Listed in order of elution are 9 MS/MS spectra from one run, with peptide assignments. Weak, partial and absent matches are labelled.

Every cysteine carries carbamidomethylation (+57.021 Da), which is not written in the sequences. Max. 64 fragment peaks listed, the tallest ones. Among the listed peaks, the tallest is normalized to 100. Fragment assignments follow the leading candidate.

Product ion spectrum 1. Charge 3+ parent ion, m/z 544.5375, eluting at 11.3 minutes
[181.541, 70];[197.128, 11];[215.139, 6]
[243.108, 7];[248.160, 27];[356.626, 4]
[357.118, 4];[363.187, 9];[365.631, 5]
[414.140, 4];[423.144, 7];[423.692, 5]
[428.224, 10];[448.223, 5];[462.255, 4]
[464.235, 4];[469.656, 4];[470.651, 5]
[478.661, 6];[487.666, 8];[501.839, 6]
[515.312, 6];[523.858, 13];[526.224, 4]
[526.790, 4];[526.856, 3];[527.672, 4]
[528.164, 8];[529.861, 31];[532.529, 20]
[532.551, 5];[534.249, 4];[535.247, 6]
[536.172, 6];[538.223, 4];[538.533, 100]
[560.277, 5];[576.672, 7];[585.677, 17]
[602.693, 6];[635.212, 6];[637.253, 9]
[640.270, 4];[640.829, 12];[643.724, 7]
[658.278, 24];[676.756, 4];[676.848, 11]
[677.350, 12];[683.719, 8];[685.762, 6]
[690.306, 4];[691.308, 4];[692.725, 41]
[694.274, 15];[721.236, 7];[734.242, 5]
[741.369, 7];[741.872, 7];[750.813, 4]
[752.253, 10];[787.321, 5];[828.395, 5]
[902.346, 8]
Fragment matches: y2 at 248.160, y3 at 363.187, y4 at 462.255, y6++ at 365.631, y7++ at 423.144, y8++ at 487.666, y10++ at 602.693, b4 at 428.224, b6 at 658.278, b7 at 787.321, b8 at 902.346, b9++ at 528.164, b10++ at 585.677, b11++ at 635.212, b12++ at 692.725, y6-H2O++ at 356.626, y6-NH3++ at 357.118, y7-H2O++ at 414.140, y8-H2O++ at 478.661, y9-H2O++ at 536.172, b5-NH3 at 526.224, b6-H2O at 640.270, b10-H2O++ at 576.672, b12-H2O++ at 683.719, b13-H2O++ at 734.242, prec-H2O+++ at 538.533
Call: RAAEDDEDDDVDTK, carrying a calcium ion in place of two protons (+37.947 Da) at an undetermined site (90%)

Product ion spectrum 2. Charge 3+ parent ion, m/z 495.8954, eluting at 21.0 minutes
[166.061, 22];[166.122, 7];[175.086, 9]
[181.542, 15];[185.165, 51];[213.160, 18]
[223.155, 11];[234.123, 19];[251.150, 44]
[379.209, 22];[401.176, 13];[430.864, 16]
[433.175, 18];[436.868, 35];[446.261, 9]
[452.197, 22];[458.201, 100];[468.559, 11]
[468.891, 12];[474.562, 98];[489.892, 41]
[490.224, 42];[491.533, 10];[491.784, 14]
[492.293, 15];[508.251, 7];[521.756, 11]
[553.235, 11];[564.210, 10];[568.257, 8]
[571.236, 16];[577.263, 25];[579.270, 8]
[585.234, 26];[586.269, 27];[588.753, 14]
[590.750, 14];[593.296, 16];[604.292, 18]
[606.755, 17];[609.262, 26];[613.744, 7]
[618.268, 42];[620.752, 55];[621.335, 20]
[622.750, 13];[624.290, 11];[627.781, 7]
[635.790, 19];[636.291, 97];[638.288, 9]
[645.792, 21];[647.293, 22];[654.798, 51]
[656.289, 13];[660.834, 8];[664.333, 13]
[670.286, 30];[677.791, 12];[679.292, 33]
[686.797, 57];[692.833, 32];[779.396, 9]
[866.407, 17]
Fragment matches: none
Call: no confident match

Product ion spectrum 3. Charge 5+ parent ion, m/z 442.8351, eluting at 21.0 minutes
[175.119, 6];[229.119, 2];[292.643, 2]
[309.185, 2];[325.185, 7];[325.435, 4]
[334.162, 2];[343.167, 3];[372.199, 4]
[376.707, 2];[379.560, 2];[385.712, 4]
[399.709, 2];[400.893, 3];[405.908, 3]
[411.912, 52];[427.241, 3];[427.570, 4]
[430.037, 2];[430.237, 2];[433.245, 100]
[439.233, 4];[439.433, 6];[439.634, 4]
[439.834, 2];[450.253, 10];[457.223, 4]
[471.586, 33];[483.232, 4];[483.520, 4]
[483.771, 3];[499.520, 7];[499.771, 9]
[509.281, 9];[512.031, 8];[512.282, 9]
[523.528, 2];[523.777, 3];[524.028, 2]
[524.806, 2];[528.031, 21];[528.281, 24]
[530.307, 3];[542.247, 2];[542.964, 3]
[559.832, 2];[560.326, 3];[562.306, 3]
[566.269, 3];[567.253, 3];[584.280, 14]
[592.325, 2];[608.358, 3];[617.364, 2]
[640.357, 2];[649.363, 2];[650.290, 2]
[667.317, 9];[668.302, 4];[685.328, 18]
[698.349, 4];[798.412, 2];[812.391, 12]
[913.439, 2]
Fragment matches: y1 at 175.119, y10+++ at 400.893, y11++ at 649.363, y11+++ at 433.245, y12+++ at 471.586, y13+++ at 509.281, y14+++ at 542.964, b3 at 372.199, b5 at 584.280, b5++ at 292.643, b6 at 685.328, b6++ at 343.167, b7 at 798.412, b7++ at 399.709, b8 at 913.439, b8++ at 457.223, y8-H2O++ at 499.771, y10-NH3++ at 592.325, y11-CH4SO++ at 617.364, y11-H2O++ at 640.357, b5-H2O at 566.269, b5-NH3 at 567.253, b6-H2O at 667.317, b6-NH3 at 668.302, b6-H2O++ at 334.162, prec-CH4SO^5 at 430.037, prec-H2O^5 at 439.233, prec-NH3^5 at 439.433, int(LD) at 229.119, int(NRPD) at 483.232, int(PDTLD) at 542.247, prec-CH4SO^5 M+1 at 430.237, prec-NH3^5 M+1 at 439.634, prec-NH3^5 M+2 at 439.834
Call: TNRPDTLDPALM[Oxidation]RPGRLDR (75%) / TNRPDTLDPALMRP[Oxidation]GRLDR (10%)

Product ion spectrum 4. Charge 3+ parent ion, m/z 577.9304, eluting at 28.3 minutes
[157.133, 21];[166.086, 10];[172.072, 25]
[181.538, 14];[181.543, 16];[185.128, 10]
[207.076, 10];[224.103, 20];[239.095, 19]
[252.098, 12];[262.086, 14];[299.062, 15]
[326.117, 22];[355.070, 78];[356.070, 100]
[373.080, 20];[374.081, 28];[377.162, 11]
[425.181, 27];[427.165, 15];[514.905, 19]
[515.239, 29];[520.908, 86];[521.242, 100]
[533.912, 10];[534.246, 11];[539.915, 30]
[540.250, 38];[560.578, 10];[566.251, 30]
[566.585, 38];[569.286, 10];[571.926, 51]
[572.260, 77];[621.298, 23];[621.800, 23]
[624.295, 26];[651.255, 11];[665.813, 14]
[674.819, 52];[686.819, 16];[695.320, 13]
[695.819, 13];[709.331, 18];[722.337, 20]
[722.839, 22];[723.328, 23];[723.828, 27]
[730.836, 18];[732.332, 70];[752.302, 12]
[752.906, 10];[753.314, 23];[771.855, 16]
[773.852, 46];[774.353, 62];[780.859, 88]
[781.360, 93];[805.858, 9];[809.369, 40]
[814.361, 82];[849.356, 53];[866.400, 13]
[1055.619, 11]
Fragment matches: y1 at 166.086, y2 at 326.117, y3 at 427.165, y5 at 651.255, y6 at 752.302, y7 at 849.356, y7++ at 425.181, y10++ at 624.295, y11++ at 674.819, y12++ at 732.332, y13++ at 780.859, y13+++ at 520.908, y14++ at 809.369, y14+++ at 539.915, b2 at 172.072, y11-H2O++ at 665.813, y12-H2O++ at 723.328, y13-H2O++ at 771.855, b3-NH3 at 252.098, b7-NH3 at 753.314, b7-NH3++ at 377.162, b8-NH3 at 866.400, b13-NH3++ at 695.320, prec-H2O+++ at 571.926, prec-NH3+++ at 572.260, y13+++ M+1 at 521.242, y14+++ M+1 at 540.250, b13-NH3++ M+1 at 695.819, y12-H2O++ M+1 at 723.828, y13++ M+1 at 781.360
Call: NGPDTERLPTSHTCF (99%)

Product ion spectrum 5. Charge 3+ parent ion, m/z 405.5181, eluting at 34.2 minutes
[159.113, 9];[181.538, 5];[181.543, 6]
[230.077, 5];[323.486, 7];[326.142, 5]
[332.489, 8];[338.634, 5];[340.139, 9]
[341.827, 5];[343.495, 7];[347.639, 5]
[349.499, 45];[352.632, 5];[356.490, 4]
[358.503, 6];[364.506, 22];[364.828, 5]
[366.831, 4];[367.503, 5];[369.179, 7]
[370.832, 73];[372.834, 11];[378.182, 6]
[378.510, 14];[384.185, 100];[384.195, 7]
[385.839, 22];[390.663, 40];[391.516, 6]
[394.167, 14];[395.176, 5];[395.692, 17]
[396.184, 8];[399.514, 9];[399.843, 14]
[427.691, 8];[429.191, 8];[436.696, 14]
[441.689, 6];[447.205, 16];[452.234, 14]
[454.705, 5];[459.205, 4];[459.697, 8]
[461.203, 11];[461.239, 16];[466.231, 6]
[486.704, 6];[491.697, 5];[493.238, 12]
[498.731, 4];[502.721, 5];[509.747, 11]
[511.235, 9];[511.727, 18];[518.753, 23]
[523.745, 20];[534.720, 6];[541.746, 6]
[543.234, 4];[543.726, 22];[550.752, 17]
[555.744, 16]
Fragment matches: none
Call: no peptide assigned

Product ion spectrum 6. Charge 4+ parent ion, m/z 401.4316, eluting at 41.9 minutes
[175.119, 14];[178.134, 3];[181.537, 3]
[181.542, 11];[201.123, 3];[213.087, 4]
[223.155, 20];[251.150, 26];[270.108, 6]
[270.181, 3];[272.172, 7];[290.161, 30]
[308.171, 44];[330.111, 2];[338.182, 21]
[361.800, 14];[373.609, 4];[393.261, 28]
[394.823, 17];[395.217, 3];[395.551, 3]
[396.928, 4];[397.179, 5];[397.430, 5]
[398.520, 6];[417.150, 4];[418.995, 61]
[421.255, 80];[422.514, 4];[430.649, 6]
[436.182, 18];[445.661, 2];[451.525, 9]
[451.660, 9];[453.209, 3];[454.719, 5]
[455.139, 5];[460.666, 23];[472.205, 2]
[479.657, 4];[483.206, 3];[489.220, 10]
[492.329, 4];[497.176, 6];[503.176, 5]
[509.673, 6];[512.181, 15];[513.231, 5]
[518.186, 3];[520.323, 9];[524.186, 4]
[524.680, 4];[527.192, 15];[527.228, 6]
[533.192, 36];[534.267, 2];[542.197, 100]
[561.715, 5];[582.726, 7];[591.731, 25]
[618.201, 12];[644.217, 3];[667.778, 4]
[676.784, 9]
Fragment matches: none
Call: no peptide assigned

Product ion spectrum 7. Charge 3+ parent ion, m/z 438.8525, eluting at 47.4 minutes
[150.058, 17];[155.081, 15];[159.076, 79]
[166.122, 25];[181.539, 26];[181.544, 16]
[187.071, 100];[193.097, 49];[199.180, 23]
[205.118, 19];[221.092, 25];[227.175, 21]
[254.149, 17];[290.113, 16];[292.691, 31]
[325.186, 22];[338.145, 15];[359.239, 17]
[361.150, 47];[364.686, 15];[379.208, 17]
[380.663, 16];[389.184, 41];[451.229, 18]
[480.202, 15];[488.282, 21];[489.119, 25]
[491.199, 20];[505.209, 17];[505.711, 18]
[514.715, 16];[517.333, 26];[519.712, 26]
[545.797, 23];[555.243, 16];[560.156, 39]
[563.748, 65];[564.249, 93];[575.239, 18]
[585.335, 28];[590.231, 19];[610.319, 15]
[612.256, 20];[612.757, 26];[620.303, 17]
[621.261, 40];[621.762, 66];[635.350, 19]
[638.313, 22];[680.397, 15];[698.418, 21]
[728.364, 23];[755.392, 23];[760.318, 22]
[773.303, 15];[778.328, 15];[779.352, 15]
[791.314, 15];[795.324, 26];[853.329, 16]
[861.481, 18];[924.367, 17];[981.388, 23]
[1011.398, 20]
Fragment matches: y2 at 205.118, y7 at 755.392, b2 at 187.071, b5 at 560.156, b8 at 853.329, b9 at 981.388, a2 at 159.076
Call: ADGYEPPVQESV with an aluminium ion in place of three protons (+23.958 Da) (unlocalised) (40%) / other (60%)

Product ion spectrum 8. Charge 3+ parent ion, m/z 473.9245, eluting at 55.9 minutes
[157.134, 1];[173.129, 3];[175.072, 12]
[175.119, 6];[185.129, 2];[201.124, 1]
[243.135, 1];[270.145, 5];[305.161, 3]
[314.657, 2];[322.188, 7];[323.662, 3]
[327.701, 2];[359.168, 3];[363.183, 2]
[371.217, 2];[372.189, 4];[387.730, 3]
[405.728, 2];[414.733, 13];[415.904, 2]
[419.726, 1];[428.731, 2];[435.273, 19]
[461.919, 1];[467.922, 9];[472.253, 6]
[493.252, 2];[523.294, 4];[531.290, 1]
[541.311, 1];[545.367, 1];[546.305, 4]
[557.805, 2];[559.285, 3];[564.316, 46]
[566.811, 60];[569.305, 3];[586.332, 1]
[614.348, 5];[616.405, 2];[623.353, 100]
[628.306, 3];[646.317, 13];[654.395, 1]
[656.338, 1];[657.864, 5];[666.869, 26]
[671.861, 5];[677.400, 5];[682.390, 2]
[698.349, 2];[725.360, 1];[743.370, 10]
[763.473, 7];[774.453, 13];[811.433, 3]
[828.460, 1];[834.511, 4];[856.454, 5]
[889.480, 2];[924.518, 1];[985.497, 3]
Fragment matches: y1 at 175.119, y2 at 322.188, y3 at 435.273, y4 at 564.316, y5 at 677.400, y6 at 774.453, y6++ at 387.730, y7 at 889.480, y8++ at 523.294, y9++ at 566.811, y10++ at 623.353, y10+++ at 415.904, y11++ at 666.869, b2 at 175.072, b5 at 531.290, b6 at 646.317, b6++ at 323.662, b7 at 743.370, b7++ at 372.189, b8 at 856.454, b8++ at 428.731, b9 at 985.497, b9++ at 493.252, y2-NH3 at 305.161, y4-H2O at 546.305, y9-H2O++ at 557.805, y10-H2O++ at 614.348, y11-H2O++ at 657.864, b3-H2O at 270.145, b6-H2O at 628.306, b6-H2O++ at 314.657, b7-H2O at 725.360, b7-H2O++ at 363.183, b8-H2O++ at 419.726, a8 at 828.460, prec-H2O+++ at 467.922, int(SL-CO) at 173.129, int(SL) at 201.124, int(LE) at 243.135, int(SRD) at 359.168, int(LSRD) at 472.253
Call: SSLSRDPLELFR (99%)

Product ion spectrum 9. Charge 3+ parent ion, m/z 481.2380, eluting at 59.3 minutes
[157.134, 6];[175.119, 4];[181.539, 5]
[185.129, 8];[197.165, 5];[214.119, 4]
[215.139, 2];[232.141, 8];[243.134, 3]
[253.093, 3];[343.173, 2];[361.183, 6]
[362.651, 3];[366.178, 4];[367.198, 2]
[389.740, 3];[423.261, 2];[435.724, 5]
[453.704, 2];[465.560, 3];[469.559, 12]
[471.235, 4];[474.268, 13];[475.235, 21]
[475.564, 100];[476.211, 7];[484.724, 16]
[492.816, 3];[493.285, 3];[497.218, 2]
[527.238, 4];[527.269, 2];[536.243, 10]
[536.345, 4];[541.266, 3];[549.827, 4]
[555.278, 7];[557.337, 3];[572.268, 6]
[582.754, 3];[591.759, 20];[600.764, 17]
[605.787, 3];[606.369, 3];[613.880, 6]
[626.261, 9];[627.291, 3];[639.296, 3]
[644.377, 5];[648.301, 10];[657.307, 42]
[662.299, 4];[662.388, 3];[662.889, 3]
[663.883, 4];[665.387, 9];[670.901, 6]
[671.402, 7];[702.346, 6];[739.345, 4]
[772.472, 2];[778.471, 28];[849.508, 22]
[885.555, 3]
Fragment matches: y1 at 175.119, y2 at 232.141, y3 at 361.183, y4 at 474.268, y6++ at 362.651, y9++ at 536.243, y10++ at 600.764, y11++ at 657.307, b8++ at 484.724, b9++ at 541.266, b10++ at 605.787, y3-H2O at 343.173, y8-H2O++ at 453.704, y9-H2O++ at 527.238, y10-H2O++ at 591.759, y11-H2O++ at 648.301, b8-NH3++ at 476.211, prec-H2O+++ at 475.235, prec-NH3+++ at 475.564, int(IE-CO) at 215.139, int(IE) at 243.134
Call: KIEFSLPDLEGR with a calcium ion in place of two protons (+37.947 Da) (unlocalised) (90%)

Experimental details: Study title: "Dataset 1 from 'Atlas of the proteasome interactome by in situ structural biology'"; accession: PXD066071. Species sampled: Homo sapiens. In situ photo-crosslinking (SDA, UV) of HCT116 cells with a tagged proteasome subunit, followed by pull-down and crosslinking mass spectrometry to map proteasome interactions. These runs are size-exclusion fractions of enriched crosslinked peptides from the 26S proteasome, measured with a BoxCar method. The sample: treatment: in situ SDA crosslinking with UV; fraction: SEC fraction 10. Protease used: trypsin. What were the spectra measured on? Orbitrap Eclipse.